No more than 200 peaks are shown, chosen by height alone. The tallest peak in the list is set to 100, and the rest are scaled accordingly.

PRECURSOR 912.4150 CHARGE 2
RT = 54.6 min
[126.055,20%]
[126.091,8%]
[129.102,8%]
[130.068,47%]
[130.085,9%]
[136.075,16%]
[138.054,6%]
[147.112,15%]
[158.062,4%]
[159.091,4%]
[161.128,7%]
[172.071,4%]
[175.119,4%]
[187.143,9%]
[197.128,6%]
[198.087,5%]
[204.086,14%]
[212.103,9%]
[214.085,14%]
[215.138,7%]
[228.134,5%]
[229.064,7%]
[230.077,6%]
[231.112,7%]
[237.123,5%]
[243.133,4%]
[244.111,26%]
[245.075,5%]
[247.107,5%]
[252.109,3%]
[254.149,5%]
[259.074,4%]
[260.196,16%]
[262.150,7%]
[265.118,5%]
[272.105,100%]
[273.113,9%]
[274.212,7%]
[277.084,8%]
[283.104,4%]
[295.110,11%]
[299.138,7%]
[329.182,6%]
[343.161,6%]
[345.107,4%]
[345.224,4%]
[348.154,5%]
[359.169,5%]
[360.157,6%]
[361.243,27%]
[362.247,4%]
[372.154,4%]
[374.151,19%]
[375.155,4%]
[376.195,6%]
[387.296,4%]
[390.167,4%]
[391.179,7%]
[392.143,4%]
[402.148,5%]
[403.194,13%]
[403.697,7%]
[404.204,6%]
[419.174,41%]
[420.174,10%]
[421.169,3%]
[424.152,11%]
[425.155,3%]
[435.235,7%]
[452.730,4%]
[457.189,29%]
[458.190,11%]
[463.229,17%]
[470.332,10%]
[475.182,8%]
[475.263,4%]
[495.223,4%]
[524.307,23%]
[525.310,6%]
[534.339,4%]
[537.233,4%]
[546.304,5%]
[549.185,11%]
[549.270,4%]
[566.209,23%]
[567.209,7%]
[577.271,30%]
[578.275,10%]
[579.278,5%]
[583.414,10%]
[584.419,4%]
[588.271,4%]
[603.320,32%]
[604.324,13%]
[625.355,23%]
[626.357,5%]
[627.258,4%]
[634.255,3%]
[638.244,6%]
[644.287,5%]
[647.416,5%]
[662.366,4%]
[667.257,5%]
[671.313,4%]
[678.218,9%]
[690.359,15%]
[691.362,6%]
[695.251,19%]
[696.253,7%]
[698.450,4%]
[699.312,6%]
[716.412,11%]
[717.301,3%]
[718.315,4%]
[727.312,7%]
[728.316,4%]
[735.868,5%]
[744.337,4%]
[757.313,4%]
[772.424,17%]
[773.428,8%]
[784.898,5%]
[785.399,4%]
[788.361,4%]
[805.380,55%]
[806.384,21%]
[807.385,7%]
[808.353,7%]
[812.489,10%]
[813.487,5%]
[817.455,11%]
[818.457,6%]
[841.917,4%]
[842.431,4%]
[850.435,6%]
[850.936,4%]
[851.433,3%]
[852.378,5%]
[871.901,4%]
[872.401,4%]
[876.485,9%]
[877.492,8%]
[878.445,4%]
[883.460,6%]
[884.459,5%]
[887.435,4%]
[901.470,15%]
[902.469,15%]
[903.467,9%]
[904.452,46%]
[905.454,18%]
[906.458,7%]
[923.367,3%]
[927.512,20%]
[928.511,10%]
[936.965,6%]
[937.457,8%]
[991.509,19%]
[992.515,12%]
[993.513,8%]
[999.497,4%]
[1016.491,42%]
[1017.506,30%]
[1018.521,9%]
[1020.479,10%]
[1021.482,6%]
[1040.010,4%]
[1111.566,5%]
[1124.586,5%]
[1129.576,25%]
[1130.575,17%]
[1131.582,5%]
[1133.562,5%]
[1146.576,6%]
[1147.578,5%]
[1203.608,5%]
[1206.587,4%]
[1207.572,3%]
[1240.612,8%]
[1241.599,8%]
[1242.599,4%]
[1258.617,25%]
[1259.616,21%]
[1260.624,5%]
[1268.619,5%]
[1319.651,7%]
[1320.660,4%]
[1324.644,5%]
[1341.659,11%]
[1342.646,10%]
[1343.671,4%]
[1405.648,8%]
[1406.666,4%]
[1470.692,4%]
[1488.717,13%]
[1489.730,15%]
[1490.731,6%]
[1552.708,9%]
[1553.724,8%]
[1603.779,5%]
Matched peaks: 272.105 -> b2, 130.068 -> a1, 1016.491 -> y8, 419.174 -> b3, 361.243 -> y3, 244.111 -> a2, 1129.576 -> y9, 1258.617 -> y10, 566.209 -> b4, 625.355 -> y5, 524.307 -> y4, 1259.616 -> y10 isotope, 695.251 -> b5, 772.424 -> y6, 1130.575 -> y9 isotope, 136.075 -> imm(Y), 260.196 -> y2, 147.112 -> y1, 901.470 -> y7, 902.469 -> y7 isotope, 1489.730 -> y12-CH4SO isotope, 1488.717 -> y12-CH4SO, 549.185 -> b4-NH3, 1341.659 -> y11-CH4SO, 295.110 -> FM[Oxidation] internal, 424.152 -> FM[Oxidation]E internal, 420.174 -> b3 isotope, 903.467 -> y7 2nd isotope, 130.085 -> y1-NH3, 187.143 -> TL-CO internal, 1552.708 -> y12, 678.218 -> b5-NH3, 1241.599 -> y10-NH3, 773.428 -> y6 isotope, 129.102 -> y1-H2O, 1405.648 -> y11, 277.084 -> M[Oxidation]E internal, 1240.612 -> y10-H2O, 1553.724 -> y12 isotope, 567.209 -> b4 isotope, 391.179 -> a3, 696.253 -> b5 isotope, 215.138 -> TL internal, 525.310 -> y4 isotope, 1490.731 -> y12-CH4SO 2nd isotope, 197.128 -> TL-H2O internal, 883.460 -> y7-H2O, 626.357 -> y5 isotope, 667.257 -> a5, 884.459 -> y7-H2O isotope, 1260.624 -> y10 2nd isotope, 265.118 -> TY internal, 402.148 -> b3-NH3, 245.075 -> DE internal, 1111.566 -> y9-H2O, 237.123 -> TY-CO internal, 247.107 -> TY-H2O internal, 1131.582 -> y9 2nd isotope, 243.133 -> EI internal, 537.233 -> FM[Oxidation]EI internal, 158.062 -> b1, 362.247 -> y3 isotope, 744.337 -> b6-CH4SO, 392.143 -> DEF internal, 390.167 -> M[Oxidation]EI internal, 1242.599 -> y10-NH3 isotope, 259.074 -> M[Oxidation]E-H2O internal, 923.367 -> b7, 425.155 -> FM[Oxidation]E internal isotope
Putative peptide: [Delta:H(2)C(2)]-MNFM[Oxidation]EIDEFTYTLK - moderate
Precursor neutral mass: 1822.815 Da

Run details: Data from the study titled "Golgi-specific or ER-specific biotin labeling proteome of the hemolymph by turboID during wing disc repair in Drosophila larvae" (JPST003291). Sample origin: Drosophila melanogaster. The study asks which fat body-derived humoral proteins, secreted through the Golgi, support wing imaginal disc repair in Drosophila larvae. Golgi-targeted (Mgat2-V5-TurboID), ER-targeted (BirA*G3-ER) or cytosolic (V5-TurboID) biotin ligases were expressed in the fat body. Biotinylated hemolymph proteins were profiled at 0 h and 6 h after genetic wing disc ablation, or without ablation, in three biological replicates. Experimental condition: material: larval hemolymph; genotype: fat body Mgat2-V5-TurboID (Golgi-targeted); treatment: wing disc ablation. Digestion enzyme: trypsin. Peptides were fragmented with HCD and the spectra were recorded on Q Exactive.